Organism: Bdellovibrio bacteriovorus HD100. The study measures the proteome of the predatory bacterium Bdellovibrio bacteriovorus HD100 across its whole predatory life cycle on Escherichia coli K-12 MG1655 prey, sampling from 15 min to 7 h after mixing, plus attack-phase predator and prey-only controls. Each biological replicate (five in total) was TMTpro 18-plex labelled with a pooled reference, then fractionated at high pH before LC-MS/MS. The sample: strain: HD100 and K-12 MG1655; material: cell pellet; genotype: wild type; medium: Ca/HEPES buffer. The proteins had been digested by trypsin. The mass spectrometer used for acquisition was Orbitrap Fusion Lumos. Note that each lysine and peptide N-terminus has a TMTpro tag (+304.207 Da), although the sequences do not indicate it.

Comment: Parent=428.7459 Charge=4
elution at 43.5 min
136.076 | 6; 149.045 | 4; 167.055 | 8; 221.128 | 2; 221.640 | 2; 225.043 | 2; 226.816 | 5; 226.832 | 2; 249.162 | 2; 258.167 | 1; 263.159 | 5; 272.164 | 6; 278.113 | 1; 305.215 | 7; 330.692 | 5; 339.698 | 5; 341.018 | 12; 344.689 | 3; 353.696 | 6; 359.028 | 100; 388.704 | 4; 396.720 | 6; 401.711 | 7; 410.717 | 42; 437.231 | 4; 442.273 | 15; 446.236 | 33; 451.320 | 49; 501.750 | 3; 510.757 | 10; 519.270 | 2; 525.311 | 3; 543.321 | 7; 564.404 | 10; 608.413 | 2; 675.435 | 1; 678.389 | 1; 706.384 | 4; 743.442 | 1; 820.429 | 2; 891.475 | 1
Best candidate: HTYNAEQLK
How sure: 0.99
Mods: only the fixed ones | Precursor mass error: -0.3 ppm | Backbone bonds with an ion: 8 of 8 | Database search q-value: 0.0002 | Residues whose order the peaks leave open: none
Peak annotations:
Imm-Y	136.076
b1++	221.640
b2-H2O++	263.159
b2++	272.164
int(YN)	278.113
whole tag	305.215
b3-H2O++	344.689
b3++	353.696
b4-H2O++	401.711
b4++	410.717
b5-H2O++	437.231
b1	442.273
b5++	446.236
y1	451.320
b6-H2O++	501.750
b6++	510.757
b2-H2O	525.311
b2	543.321
y2	564.404
y3-NH3	675.435
a3	678.389
b3	706.384
b4	820.429